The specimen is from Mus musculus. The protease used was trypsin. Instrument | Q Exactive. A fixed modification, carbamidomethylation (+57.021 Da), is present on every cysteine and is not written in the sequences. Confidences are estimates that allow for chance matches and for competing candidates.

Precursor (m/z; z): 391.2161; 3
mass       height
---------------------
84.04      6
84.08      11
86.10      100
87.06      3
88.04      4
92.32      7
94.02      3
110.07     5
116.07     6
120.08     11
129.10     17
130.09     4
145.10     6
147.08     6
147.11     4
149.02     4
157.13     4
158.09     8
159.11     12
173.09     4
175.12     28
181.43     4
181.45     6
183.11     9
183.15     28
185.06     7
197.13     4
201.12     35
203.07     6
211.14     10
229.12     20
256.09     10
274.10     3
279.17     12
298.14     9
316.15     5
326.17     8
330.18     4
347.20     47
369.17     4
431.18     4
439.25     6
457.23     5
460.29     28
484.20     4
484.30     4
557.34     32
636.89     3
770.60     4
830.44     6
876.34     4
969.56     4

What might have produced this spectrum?
LDIDSAPITAR (very high, 99%)

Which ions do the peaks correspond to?
86.10 → L/I immonium
347.20 → y3
201.12 → a2
557.34 → y5
183.15 → internal PI-28
460.29 → y4
175.12 → y1
229.12 → b2
279.17 → y5^2
211.14 → internal PI
298.14 → internal IDS-18
158.09 → y1-17
185.06 → internal DS-18
145.10 → internal TA-28
830.44 → y8
203.07 → internal DS
316.15 → internal IDS
457.23 → b4
88.04 → D immonium
431.18 → internal DIDS
173.09 → internal TA
330.18 → y3-17

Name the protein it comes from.
Pyruvate kinase PKM (Pkm, P52480), residues 33 to 43.

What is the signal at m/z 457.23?
The peak at m/z 457.23 is assigned to b4, which represents the first 4 residues (LDID), charge 1+.